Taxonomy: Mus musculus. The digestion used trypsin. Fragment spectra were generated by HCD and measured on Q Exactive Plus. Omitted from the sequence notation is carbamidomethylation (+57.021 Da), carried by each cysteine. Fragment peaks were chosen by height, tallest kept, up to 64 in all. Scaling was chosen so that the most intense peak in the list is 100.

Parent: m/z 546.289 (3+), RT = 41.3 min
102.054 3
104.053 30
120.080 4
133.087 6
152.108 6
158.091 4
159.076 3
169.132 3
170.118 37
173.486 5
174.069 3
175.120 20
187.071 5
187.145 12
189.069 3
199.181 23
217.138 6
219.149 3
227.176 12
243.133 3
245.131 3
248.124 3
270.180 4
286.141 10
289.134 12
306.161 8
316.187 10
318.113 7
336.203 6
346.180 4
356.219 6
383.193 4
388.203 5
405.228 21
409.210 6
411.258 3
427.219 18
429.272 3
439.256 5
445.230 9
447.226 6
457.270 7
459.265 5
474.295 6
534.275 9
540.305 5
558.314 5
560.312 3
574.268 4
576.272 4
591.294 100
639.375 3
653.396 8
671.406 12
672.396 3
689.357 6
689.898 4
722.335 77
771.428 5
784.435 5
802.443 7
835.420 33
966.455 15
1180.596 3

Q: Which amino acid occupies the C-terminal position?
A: Arginine (R)

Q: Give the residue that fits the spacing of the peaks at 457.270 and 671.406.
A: The gap comes to 214.136. The residue that fits is lysine (K) with hydroxyisobutyrylation, residue mass 214.132.

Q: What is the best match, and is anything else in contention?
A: IIETK[+86.0368]MLMGEVMR
Confidence: fairly confident

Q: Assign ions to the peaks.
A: 102.05 [imm. E]; 104.05 [imm. M]; 158.09 [y1-NH3]; 159.08 [GE-CO internal]; 175.12 [y1]; 187.07 [GE internal]; 189.07 [MG internal]; 199.18 [a2]; 217.14 [ML-CO internal]; 227.18 [b2]; 243.13 [IE internal]; 245.13 [ML internal]; 286.14 [GEV internal]; 289.13 [y2-NH3]; 306.16 [y2]; 316.19 [TK[+86.0368] internal]; 318.11 [MGE internal]; 336.20 [b5++]; 346.18 [K[+86.0368]M internal]; 356.22 [b3]; 388.20 [y3-NH3]; 405.23 [y3]; 409.21 [y7-H2O++]; 427.22 [ETK[+86.0368]-H2O internal]; 429.27 [a4]; 439.26 [b4-H2O]; 445.23 [ETK[+86.0368] internal]; 447.23 [TK[+86.0368]M internal]; 457.27 [b4]; 459.27 [K[+86.0368]ML internal]; 534.28 [y4]; 558.31 [IETK[+86.0368] internal]; 560.31 [TK[+86.0368]ML internal]; 574.27 [y5-NH3]; 576.27 [ETK[+86.0368]M internal]; 591.29 [y5]; 653.40 [b5-H2O]; 671.41 [b5]; 722.34 [y6]; 784.44 [b6-H2O]; 802.44 [b6]; 835.42 [y7]; 966.46 [y8]; 1180.60 [y9]

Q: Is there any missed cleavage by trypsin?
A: None.

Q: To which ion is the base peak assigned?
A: The peak at m/z 591.294 is assigned to y5, which represents the last 5 residues (GEVMR), charge 1+.